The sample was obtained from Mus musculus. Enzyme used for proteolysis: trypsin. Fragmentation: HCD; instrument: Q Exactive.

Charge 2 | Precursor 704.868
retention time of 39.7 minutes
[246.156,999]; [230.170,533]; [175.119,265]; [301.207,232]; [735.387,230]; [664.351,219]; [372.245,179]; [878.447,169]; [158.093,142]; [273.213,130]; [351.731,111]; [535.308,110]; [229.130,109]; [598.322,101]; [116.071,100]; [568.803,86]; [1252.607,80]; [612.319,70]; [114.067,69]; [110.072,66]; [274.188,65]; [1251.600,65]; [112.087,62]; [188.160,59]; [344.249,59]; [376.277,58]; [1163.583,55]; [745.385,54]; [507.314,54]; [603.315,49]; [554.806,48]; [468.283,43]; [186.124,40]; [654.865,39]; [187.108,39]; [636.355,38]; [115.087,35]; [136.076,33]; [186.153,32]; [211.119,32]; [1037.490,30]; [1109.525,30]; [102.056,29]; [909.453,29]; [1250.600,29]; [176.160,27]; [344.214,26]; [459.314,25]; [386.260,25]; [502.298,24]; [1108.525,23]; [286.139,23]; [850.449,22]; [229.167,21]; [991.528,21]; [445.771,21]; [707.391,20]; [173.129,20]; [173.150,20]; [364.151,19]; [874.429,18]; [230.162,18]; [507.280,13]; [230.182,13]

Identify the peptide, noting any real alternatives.
(+229.16)-AAYEAE(+14.02)LGDAR, high, 90%

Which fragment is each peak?
imm(E) 102.056, imm(R-NH3) 112.087, imm(Y) 136.076, y1-NH3 158.093, y1 175.119, y2-NH3 229.130, intact tag 230.170, y2 246.156, a1 273.213, LGD internal 286.139, b1 301.207, a2 344.249, AYE internal 364.151, b2 372.245, a3 507.314, b3 535.308, a4 636.355, b4 664.351, a5 707.391, b5 735.387, y7 745.385, a6 850.449, y8 874.429, b6 878.447, b7 991.528, y9 1037.490, y10 1108.525, y10 13C 1109.525, b9 1163.583

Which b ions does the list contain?
b1, b2, b3, b4, b5, b6, b7 and b9.